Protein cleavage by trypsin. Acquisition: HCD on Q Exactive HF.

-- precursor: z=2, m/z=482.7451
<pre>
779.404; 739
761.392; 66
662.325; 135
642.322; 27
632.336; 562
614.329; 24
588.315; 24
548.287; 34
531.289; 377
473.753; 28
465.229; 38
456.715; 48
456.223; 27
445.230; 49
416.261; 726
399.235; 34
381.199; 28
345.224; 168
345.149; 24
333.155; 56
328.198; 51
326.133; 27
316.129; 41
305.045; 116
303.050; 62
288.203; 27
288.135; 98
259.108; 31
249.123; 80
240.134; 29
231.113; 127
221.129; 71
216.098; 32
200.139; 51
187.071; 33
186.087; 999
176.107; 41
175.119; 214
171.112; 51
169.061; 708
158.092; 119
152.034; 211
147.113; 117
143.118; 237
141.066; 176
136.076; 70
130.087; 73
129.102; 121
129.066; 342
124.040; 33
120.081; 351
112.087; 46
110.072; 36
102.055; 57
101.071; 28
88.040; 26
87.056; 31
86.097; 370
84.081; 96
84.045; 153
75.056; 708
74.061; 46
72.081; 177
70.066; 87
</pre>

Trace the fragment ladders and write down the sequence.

In neutral form, the 2+ precursor at m/z 482.7451 has a mass of 963.476 Da.

From a start of water plus a proton (19.018), the y ions read from the C-terminal end:
y1 175.119: +156.101 = R
y2 288.203: +113.084 = L/I
y3 345.224: +57.021 = G
y4 416.261: +71.037 = A
y5 531.289: +115.028 = D
y6 632.336: +101.047 = T
y7 779.404: +147.068 = F
From: last y ion; to: whole peptide (MH+); difference: 185.08 = a gap that fits A + N, or G + Q (order open)

b series, read from the N-terminus, starting from a proton (1.007):
b2 186.087: +185.080 = a gap that fits A + N, or G + Q (order open)
b3 333.155: +147.068 = F

That gives (185.080 Da)FTDAGLR; these steps do not settle the rest. L = Leu or Ile.

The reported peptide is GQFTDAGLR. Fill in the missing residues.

GQ accounts for the 185.080 gap (calc. 185.080).
The peptide's calculated mass is 963.477 Da.

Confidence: firm, 99%
Peak labels:
ion	m/z
y1	175.119
y2	288.203
y3	345.224
y4	416.261
y5	531.289
y6	632.336
y7	779.404
b2	186.087
b3	333.155
y3-NH3	328.198
y4-NH3	399.235
y6-H2O	614.329
y7-H2O	761.392
y7-H2O++	381.199
y8-H2O++	445.230
b2-NH3	169.061
b3-NH3	316.129
a2	158.092
int. AG	129.066
int. GL-CO	143.118
int. GL	171.112
int. DA	187.071
int. FT-CO	221.129
int. FT-H2O	231.113
int. FT	249.123
imm T	74.061
imm Q-NH3	84.045
imm L/I	86.097
imm D	88.040
imm Q	101.071
imm R-NH3	112.087
imm F	120.081